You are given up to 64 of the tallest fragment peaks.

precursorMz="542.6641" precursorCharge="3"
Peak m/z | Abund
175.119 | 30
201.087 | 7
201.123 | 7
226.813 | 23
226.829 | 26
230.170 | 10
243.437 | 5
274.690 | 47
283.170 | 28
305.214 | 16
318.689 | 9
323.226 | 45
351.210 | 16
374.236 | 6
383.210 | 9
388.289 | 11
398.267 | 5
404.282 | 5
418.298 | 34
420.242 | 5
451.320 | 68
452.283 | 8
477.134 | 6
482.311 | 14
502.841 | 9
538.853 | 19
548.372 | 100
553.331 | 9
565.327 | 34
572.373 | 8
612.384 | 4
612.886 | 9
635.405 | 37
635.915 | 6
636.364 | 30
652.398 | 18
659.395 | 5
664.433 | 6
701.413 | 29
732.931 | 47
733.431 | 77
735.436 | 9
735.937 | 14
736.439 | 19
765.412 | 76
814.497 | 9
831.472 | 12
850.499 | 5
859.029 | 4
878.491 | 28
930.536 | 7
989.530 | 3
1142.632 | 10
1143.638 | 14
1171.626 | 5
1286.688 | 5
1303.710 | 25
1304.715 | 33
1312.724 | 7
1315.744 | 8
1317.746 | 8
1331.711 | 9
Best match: [TMTpro]-LM[Oxidation]AELLSPK[TMTpro]
Conf.: near certain
Mods: a TMTpro tag on the N-terminus, oxidation on M2 and a TMTpro tag on K9
Chemical formula: C61[13C]14H130N12[15N]4O20S
Theoretical neutral mass: 1624.9719 Da
Precursor mass error: -0.9 ppm
Matched intensity: 38%
Cleavages seen: 6 of 8
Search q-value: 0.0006
Protein match: Nitrogen fixation specific regulatory protein NifA (nifA, Q6MRD2)
Residues: 455-463
Species: Bdellovibrio bacteriovorus
Peaks accounted for: y2 548.372 | b4 765.412 | y1 451.320 | y2^2+ 274.690 | y3 635.405 | b1 418.298 | b4-CH4SO 701.413 | b5 878.491 | cleaved tag 305.214 | b5-CH4SO 814.497 | b3-CH4SO 572.373 | a5 850.499

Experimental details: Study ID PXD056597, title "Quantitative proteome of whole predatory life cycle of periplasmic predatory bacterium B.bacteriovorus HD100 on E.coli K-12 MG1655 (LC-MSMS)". The biological source of the sample is Bdellovibrio bacteriovorus HD100. The sample: strain: HD100 and K-12 MG1655; material: cell pellet; genotype: wild type; medium: Ca/HEPES buffer. Proteins were subjected to digestion with trypsin. Spectrometer: Orbitrap Fusion Lumos.